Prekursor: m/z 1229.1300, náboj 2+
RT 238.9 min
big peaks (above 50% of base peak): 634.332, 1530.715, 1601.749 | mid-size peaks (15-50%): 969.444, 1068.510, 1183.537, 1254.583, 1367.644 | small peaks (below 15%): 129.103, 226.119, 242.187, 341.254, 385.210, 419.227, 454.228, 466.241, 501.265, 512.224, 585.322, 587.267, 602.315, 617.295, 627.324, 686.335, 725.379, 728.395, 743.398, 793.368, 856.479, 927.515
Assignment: LKVEDSALAYLADVGYDPAYGAR
Probability: 99%
Formula: C111H169N27O36
Monoisotopic mass: 2456.2224 Da
Mass error: +9.4 ppm
Explained intensity: 94%
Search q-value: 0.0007
Order taken from the database: L1-K2, E4-D5, S6-A7, G15-D17, P18-A19, Y20-R23
Fragment ions: 242.187 is b2, 341.254 is b3, 419.227 is internal ALAY, 466.241 is y4, 585.322 is b5, 634.332 is y6, 725.379 is b7-H2O, 743.398 is b7, 856.479 is b8, 927.515 is b9, 969.444 is y9, 1068.510 is y10, 1183.537 is y11, 1254.583 is y12, 1367.644 is y13, 1530.715 is y14, 1601.749 is y15

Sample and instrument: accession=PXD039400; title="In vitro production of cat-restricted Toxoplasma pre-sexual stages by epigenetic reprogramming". Organisms in this study: Homo sapiens and Toxoplasma gondii RH. The sample: strain: RH AP2XII-1 mAID / AP2XI-2 mAID; material: infected human foreskin fibroblast cells; genotype: AP2XII-1 and AP2XI-2 conditional double knockdown (auxin-inducible degron); treatment: indole-3-acetic acid (AP2 depletion); time: 48 h; medium: DMEM with 10% fetal bovine serum. Proteolysis was carried out with trypsin. Acquired on Q Exactive HF.